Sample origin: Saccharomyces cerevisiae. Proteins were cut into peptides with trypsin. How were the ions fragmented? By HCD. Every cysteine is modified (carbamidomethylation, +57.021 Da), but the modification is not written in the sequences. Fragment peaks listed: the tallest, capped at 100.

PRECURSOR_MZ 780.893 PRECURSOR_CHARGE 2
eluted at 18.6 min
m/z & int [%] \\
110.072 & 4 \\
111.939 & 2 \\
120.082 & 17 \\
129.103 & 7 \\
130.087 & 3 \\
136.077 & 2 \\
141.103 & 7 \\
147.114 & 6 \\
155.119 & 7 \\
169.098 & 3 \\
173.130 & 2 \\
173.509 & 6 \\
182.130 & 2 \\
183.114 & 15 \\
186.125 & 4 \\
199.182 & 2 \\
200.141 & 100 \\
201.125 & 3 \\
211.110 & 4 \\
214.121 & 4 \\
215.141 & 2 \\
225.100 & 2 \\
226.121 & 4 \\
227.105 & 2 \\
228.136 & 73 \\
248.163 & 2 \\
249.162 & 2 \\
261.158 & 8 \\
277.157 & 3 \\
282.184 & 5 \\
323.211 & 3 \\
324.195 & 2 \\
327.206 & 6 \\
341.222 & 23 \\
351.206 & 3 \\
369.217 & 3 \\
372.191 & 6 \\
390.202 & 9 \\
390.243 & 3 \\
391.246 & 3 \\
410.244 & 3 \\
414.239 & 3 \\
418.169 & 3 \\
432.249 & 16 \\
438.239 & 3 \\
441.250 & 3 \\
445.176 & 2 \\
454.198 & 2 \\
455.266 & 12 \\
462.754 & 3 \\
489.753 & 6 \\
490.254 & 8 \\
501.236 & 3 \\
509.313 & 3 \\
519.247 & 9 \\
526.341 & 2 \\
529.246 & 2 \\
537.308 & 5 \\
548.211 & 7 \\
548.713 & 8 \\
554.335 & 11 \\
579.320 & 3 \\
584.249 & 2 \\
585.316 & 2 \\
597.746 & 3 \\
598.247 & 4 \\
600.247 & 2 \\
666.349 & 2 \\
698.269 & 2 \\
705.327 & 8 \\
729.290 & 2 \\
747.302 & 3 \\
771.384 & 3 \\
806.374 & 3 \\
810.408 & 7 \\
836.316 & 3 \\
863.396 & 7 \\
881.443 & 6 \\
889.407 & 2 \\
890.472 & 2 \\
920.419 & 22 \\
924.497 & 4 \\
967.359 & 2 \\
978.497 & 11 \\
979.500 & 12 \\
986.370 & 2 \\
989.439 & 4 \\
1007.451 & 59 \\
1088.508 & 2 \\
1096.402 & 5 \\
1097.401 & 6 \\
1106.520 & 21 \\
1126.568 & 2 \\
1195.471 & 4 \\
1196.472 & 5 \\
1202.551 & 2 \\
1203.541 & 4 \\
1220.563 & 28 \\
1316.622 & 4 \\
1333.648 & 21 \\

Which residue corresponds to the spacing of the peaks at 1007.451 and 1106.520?
Measured gap 99.069 versus residue mass 99.068: a match to valine (V).

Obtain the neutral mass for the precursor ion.
1559.771 Da, the result of (m/z minus 1.00728) times 2.

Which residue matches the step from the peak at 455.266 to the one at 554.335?
With a residue mass of 99.068, valine (V) matches the gap of 99.069.

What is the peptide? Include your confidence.
NILNVSGGTWEENK (confidence 99%)

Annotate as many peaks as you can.
147.114 y1+ | 261.158 y2+ | 390.202 y3+ | 519.247 y4+ | 705.327 y5+ | 806.374 y6+ | 863.396 y7+ | 920.419 y8+ | 1007.451 y9+ | 1106.520 y10+ | 1220.563 y11+ | 1333.648 y12+ | 228.136 b2+ | 341.222 b3+ | 455.266 b4+ | 554.335 b5+ | 129.103 y1-H2O+ | 130.087 y1-NH3+ | 372.191 y3-H2O+ | 501.236 y4-H2O+ | 989.439 y9-H2O+ | 1088.508 y10-H2O+ | 1202.551 y11-H2O+ | 1203.541 y11-NH3+ | 1316.622 y12-NH3+ | 211.110 b2-NH3+ | 323.211 b3-H2O+ | 324.195 b3-NH3+ | 438.239 b4-NH3+ | 537.308 b5-NH3+ | 200.141 a2+ | 526.341 a5+ | 186.125 internal-NV-CO | 214.121 internal-NV | 327.206 internal-LNV | 414.239 internal-LNVS | 445.176 internal-WEE

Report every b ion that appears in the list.
b2, b3, b4 and b5.

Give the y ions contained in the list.
y1, y2, y3, y4, y5, y6, y7, y8, y9, y10, y11 and y12.